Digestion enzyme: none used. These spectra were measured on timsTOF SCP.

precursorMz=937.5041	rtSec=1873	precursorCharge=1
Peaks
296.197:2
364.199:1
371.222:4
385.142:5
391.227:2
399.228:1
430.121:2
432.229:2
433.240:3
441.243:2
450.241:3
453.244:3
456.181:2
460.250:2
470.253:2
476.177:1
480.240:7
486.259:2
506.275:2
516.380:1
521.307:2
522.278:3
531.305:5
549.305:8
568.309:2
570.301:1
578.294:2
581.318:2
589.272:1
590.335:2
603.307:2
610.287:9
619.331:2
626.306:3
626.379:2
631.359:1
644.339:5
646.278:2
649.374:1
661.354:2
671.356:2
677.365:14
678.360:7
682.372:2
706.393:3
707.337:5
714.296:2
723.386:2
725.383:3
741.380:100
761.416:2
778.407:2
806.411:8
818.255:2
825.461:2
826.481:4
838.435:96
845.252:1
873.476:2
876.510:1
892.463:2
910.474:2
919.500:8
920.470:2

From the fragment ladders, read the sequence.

The precursor ion at m/z 937.5041 carries charge 1+, so its neutral mass is 936.497 Da.

The y-ion series, read from the C-terminus, with a start of 19.018 (water plus a proton):
y 460.250: +441.232 = a stretch of undetermined residues
y 644.339: +184.089 = possibly P + S (order not shown)
y 741.380: +97.041 = P
y 838.435: +97.055 = P
Going from the last y ion to the whole peptide (MH+): 99.07 = V

b ladder (N-terminus first), start = proton (1.007):
b 549.305: +548.298 = a stretch of undetermined residues
b 677.365: +128.060 = Q
b 806.411: +129.046 = E
Mass difference, last b ion to MH+ minus H2O: 113.08 = L/I

b 549.305 plus y 460.250 differs from the neutral mass plus two protons by 71.04 = A

Together the steps give VPP[gap 184.089]AQEL, with each open stretch written as its mass. Leu and Ile weigh the same, so both are written L.

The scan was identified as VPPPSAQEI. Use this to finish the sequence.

PS accounts for the 184.089 gap (calc. 184.085).
The whole peptide comes to 936.492 Da, against 936.497 measured.

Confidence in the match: 99%
Assigned peaks: 450.241 int. PPPSA, 460.250 y4, 521.307 a6, 531.305 b6-H2O, 549.305 b6, 578.294 int. PPPSAQ, 610.287 int. PPSAQE, 644.339 y6, 649.374 a7, 677.365 b7, 678.360 b7 iso1, 741.380 y7, 778.407 a8, 806.411 b8, 838.435 y8, 919.500 precursor-H2O, 920.470 precursor-NH3